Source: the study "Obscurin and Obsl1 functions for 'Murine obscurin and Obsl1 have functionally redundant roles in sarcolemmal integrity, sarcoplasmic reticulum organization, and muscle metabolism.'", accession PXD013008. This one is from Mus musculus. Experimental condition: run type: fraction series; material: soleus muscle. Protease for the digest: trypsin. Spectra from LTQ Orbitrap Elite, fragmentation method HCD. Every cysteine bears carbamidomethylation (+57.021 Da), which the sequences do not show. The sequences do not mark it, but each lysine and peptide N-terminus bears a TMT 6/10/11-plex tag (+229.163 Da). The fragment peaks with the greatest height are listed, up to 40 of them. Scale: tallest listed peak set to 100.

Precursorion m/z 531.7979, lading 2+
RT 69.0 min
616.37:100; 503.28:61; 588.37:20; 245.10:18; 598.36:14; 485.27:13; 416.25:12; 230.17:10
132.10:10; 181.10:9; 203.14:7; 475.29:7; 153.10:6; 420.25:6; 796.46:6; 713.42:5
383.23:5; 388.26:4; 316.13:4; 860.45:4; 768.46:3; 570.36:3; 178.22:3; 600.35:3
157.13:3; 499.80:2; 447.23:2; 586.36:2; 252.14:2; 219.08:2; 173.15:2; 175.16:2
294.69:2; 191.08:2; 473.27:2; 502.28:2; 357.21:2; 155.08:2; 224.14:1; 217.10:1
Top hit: WSLPM(ox)AL, 0.99
Calculated mass: 1061.5782 Da
Explained intensity: 85%
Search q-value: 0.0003
Taxon: Mus musculus
Observed mass: 1061.581 Da
Specificity: one end was not made by the enzyme
Identified fragments: 132.10 = y(1), 191.08 = internal-M(ox)A-CO, 203.14 = y(2), 217.10 = internal-PM(ox)-CO, 219.08 = internal-M(ox)A, 230.17 = cleaved tag, 245.10 = internal-PM(ox), 316.13 = internal-PM(ox)A, 383.23 = y(4)-CH4SO, 388.26 = a(1), 416.25 = b(1), 447.23 = y(4), 475.29 = a(2), 485.27 = b(2)-H2O, 499.80 = p-CH4SO 2+, 503.28 = b(2), 588.37 = a(3), 598.36 = b(3)-H2O, 616.37 = b(3), 713.42 = b(4), 796.46 = b(5)-CH4SO, 860.45 = b(5)